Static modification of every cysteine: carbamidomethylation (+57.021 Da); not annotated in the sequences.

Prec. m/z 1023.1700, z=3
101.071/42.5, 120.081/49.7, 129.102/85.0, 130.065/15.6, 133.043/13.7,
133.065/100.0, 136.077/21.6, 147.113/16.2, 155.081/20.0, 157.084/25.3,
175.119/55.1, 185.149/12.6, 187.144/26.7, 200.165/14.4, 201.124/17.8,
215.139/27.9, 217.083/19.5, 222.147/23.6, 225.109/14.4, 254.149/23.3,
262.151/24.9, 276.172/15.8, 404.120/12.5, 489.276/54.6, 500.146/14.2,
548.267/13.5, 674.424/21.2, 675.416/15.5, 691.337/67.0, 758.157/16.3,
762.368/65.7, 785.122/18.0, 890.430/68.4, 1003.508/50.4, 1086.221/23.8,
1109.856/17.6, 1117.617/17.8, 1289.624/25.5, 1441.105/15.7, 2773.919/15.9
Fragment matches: 175.119 (y1 +R), 262.151 (y2 +S), 489.276 (y4 +NL), 691.337 (y6 +SD), 762.368 (y7 +A), 890.430 (y8 +Q), 1003.508 (y9 +L), 215.139 (b2 +TL), 674.424 (b6), 1289.624 (b24++), 187.144 (a2), 201.124 (internal-SL), 217.083 (internal-SE), 276.172 (internal-FK), 101.071 (Imm-Q), 120.081 (Imm-F)
Possible identities:
1) TLFKLASETEDNDNSLGDILQASDNLSR picked at isotope +1 (85%)
Modified residues: none | Calculated mass: 3065.4789 Da | Explained intensity: 53% | Backbone bonds with an ion: 9 of 27 | Protein's organism: Homo sapiens | Neutral mass: 3066.488 Da (M+1 peak) | Residues whose order the peaks leave open: T1-L2, F3-A6, S7-I19, S23-D24, N25-L26

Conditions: Origin (species): Homo sapiens. Sample conditions: material: peripheral blood mononuclear cells; treatment: untreated control; extract: cytoplasmic proteins; method: LC-MS/MS, Q Exactive. Digestion: trypsin. Precursor fragmentation: HCD.